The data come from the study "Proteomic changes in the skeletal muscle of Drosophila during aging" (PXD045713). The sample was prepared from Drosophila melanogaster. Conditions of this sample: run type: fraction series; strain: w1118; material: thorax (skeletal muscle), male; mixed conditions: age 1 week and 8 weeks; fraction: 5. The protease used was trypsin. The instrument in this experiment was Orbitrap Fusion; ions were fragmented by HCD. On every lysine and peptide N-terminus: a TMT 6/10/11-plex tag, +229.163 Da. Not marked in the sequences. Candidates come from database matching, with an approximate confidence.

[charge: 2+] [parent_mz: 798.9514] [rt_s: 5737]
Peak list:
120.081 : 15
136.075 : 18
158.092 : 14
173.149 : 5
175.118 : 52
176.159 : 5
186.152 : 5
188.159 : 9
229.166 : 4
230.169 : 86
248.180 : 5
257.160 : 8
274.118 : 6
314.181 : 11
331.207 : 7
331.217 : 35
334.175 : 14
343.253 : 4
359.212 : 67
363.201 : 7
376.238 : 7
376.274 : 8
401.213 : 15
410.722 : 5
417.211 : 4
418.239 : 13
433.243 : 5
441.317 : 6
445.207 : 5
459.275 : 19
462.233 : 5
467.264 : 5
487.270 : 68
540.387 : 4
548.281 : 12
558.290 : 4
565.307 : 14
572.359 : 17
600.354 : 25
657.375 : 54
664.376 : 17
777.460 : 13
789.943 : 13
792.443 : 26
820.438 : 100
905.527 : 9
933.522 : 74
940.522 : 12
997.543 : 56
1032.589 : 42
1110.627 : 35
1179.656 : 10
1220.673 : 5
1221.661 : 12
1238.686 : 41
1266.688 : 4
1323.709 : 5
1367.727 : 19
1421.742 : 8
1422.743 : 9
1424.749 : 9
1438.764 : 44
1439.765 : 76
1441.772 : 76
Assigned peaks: 120.081 [imm F], 136.075 [imm Y], 158.092 [y1-NH3], 175.118 [y1], 230.169 [whole tag], 257.160 [y2-NH3], 314.181 [y3-NH3], 331.207 [y3], 331.217 [a1], 334.175 [int LGY], 359.212 [b1], 401.213 [y4-NH3], 418.239 [y4], 433.243 [int GYIV], 459.275 [a2], 462.233 [int QLGY], 487.270 [b2], 548.281 [y5-NH3], 565.307 [y5], 572.359 [a3], 600.354 [b3], 657.375 [b4], 664.376 [y6], 777.460 [y7], 789.943 [precursor-H2O++], 792.443 [a5], 820.438 [b5], 905.527 [a6], 933.522 [b6], 940.522 [y8], 997.543 [y9], 1032.589 [b7], 1110.627 [y10], 1179.656 [b8], 1220.673 [y11-H2O], 1221.661 [y11-NH3], 1238.686 [y11], 1266.688 [b9], 1323.709 [b10]
Suggested sequence: EQLGYIVFSGVR, probability 99%
Modified residues: only the fixed ones; Elemental formula: C71[13C]4H118N17[15N]O20; Calculated mass: 1595.8874 Da; Error: +0.5 ppm; Share of listed intensity explained: 76%; Cleavages seen: 11 of 11; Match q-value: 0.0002; Protein match: Insulin-degrading enzyme (Ide, P22817); Location: 801-812; Order not shown by the fragments: none